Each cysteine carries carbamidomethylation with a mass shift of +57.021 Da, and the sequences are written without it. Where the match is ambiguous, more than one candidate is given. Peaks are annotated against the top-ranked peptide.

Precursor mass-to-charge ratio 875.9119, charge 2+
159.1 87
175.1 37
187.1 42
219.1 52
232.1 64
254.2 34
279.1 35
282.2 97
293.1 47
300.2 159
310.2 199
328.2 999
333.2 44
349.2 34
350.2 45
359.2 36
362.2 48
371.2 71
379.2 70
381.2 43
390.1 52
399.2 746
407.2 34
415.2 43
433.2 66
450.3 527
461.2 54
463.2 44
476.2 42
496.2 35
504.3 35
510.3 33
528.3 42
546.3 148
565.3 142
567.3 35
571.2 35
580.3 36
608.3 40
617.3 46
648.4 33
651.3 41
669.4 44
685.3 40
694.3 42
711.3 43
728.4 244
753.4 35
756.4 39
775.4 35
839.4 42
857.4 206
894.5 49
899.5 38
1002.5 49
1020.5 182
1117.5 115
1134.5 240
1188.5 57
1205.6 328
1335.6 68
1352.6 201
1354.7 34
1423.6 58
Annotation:
* 175.1 = y1 +R
* 232.1 = y2 +G
* 379.2 = y3 +F
* 450.3 = y4 +A
* 565.3 = y5 +D
* 728.4 = y6 +Y
* 857.4 = y7 +E
* 1020.5 = y8 +Y
* 1134.5 = y9 +N
* 1205.6 = y10 +A
* 1352.6 = y11 +F
* 1423.6 = y12 +A
* 328.2 = b2 +(me2)-LW
* 399.2 = b3 +A
* 546.3 = b4 +F
* 617.3 = b5 +A
* 894.5 = b7 +NY
* 362.2 = y3-NH3
* 433.2 = y4-NH3
* 711.3 = y6-NH3
* 839.4 = y7-H2O
* 1002.5 = y8-H2O
* 1117.5 = y9-NH3
* 1188.5 = y10-NH3
* 1335.6 = y11-NH3
* 310.2 = b2-H2O
* 381.2 = b3-H2O
* 528.3 = b4-H2O
* 1354.7 = b11-H2O
* 300.2 = a2
* 371.2 = a3
* 159.1 = immonium W
Proposed sequence: (me2)-LWAFANYEYDAFGR
Conf.: strong
Lower-ranked matches: none found
PTMs: dimethylation on the N-terminus; Share of listed intensity explained: 80%; Bond coverage: 12 of 13; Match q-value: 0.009; Source protein: Ependymin-2-like (LOC115590600, A0A671U283); Protein positions: 46-59; Species: Sparus aurata; Measured neutral mass: 1749.809 Da

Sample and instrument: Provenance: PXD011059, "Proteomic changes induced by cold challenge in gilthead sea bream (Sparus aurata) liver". Sample species: Sparus aurata. Sample details: material: liver (pool of three fish); time: t2 (end of 4-week cold maintenance at 11 °C); medium: experimental feed formulation; setting: recirculating aquaculture system tanks; extract: urea/thiourea/CHAPS protein extract, filter-aided tryptic digest. enzyme=trypsin. The instrument used was Q-Tof Ultima. Fragment masses are of low resolution, good to about 0.5 m/z.